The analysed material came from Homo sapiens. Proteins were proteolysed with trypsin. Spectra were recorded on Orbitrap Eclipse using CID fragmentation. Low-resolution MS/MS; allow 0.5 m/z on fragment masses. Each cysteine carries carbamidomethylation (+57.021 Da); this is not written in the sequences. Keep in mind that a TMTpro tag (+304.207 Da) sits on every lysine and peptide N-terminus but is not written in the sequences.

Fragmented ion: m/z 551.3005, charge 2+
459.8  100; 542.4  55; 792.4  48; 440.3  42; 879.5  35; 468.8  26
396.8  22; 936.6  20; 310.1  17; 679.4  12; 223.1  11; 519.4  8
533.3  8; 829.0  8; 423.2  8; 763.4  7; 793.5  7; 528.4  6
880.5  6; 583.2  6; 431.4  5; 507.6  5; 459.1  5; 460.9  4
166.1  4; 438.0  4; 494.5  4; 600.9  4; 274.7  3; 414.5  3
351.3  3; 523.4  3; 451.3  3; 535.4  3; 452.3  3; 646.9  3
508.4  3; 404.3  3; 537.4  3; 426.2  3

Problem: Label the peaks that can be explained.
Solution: 166.1 -> y1, 223.1 -> y2, 310.1 -> y3, 423.2 -> y4, 519.4 -> b2, 542.4 -> parent-H2O²⁺, 583.2 -> y5, 679.4 -> b3, 792.4 -> b4, 793.5 -> b4 13C, 879.5 -> b5, 880.5 -> b5 13C, 936.6 -> b6

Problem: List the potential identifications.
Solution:
1) TLCLSGF | 99%

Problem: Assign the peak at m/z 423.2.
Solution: The peak at m/z 423.2 is y4: the last 4 residues (LSGF), charge 1+.

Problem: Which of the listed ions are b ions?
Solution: b2, b3, b4, b5 and b6.

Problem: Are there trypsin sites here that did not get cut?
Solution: Missed sites: 0.